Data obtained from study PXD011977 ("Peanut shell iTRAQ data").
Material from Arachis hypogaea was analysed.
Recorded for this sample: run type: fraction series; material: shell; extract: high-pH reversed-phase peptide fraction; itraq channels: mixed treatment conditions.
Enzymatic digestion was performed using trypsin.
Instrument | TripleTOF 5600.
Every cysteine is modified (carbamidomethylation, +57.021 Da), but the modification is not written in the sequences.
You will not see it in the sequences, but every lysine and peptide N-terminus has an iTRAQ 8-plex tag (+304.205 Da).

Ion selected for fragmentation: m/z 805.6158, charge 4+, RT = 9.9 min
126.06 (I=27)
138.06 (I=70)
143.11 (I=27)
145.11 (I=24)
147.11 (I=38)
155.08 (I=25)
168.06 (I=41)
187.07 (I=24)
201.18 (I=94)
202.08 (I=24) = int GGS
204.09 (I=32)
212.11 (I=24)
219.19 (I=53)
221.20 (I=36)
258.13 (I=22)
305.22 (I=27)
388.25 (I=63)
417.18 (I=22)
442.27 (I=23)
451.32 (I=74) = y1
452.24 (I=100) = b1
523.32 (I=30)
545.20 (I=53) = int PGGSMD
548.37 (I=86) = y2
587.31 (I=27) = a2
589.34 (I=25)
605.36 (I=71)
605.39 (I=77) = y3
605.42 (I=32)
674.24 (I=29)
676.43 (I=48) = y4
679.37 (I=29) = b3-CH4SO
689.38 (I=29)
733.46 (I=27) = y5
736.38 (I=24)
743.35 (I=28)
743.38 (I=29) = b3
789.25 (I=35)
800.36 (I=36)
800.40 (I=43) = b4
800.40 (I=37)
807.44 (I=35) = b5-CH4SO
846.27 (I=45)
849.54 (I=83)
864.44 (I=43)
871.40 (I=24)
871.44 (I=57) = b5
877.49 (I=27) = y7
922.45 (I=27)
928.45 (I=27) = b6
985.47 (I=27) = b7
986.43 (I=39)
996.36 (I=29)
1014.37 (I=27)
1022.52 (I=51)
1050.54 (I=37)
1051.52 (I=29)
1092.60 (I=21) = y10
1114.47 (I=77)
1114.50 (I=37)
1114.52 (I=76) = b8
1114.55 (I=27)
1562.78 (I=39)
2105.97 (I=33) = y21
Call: M[Oxidation]YQGAGGEPGGSMDEDGPAAGSGSGAGPK
P(correct): 0.99
Monoisotopic mass: 3218.4706 Da
Error: -11.3 ppm
Matched intensity: 36%
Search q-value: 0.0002
Protein's organism: Arachis hypogaea
Precursor neutral mass: 3218.434 Da
Stretches of unproven order: Y2-Q3, P9-A19, A20-S22, G23-S24